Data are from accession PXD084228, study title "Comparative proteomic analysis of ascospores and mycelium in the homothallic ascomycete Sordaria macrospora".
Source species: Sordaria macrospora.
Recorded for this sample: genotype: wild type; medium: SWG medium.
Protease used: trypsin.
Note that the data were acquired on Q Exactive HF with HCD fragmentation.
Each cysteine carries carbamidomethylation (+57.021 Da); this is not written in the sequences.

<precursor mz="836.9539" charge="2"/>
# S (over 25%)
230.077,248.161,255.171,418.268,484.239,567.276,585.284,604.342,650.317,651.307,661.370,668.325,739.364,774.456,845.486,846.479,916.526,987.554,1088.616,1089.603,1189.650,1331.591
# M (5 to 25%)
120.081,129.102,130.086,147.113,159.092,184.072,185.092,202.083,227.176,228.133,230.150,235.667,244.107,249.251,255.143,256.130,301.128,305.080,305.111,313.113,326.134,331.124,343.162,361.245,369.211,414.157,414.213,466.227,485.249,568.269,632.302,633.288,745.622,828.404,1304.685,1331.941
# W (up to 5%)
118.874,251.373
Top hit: (fo)-LINDTTAAALGWGITK
Estimated confidence: 85%
Next best: other, probability 15%
Theoretical neutral mass: 1671.8832 Da
Mass error: +6.0 ppm
Bond coverage: 14 of 15
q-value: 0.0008
Source protein: Heat shock protein Hsp88 (SMACR_01721, A0A8S8ZYJ1)
Location: 169-184
Organism: Sordaria macrospora
Interpreted peaks: y1 at 147.11, y2 at 248.16, y3 at 361.25, y4 at 418.27, y5 at 604.34, y6 at 661.37, y7 at 774.46, y8 at 845.49, y9 at 916.53, y10 at 987.55, y11 at 1088.62, y12 at 1189.65, y13 at 1304.69, b2 at 255.17, b3 at 369.21, b4 at 484.24, b5 at 585.28, b8 at 828.40, y1-H2O at 129.10, y1-NH3 at 130.09, y2-H2O at 230.15, b4-H2O at 466.23, b5-H2O at 567.28, b5-NH3 at 568.27, b6-H2O at 668.33, b7-H2O at 739.36, a2 at 227.18, int ND-CO at 202.08, int IN at 228.13, int ND at 230.08, int GW at 244.11, int GWG at 301.13, int NDT-H2O at 313.11, int NDT at 331.12, int IND at 343.16, int LGWG at 414.21, imm W at 159.09